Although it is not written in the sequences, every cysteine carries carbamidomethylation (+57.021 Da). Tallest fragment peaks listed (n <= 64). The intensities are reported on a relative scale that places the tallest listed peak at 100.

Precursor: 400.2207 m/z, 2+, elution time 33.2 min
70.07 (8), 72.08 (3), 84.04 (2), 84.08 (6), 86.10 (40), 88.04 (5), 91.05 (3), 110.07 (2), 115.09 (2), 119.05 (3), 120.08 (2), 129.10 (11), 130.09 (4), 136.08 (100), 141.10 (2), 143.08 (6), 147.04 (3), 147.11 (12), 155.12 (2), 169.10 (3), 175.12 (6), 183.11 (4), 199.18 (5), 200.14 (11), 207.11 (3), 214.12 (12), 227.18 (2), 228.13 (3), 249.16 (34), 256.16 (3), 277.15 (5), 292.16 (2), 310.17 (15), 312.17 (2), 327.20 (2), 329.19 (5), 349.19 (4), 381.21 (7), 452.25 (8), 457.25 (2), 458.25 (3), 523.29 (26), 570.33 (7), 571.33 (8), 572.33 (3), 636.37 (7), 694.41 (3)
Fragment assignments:
84.08 imm. K-NH3
86.10 imm. L/I
115.09 AA-CO internal
129.10 y(1)-H2O+
130.09 y(1)-NH3+
136.08 imm. Y
143.08 AA internal
147.11 y(1)+
214.12 AAA internal
249.16 a(2)+
256.16 LAA internal
277.15 b(2)+
292.16 y(2)-H2O+
310.17 y(2)+
327.20 LAAA internal
381.21 y(3)+
452.25 y(4)+
523.29 y(5)+
636.37 y(6)+
Possible identities:
#1 YLAAAYK | 0.99
Modified residues: none
Precursor error: -0.9 ppm
Intensity explained: 74%
Bonds covered: 6 of 6
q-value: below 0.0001
Source protein: CLIC2 (MEDL_40750, A0A8S3T1F6)

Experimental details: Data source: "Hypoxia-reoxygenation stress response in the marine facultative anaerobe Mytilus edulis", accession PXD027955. Material from Mytilus edulis was analysed. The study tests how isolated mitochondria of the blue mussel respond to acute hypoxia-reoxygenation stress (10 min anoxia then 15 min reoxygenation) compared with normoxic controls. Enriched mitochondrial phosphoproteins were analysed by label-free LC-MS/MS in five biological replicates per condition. Protease used: trypsin. Acquired on Q Exactive.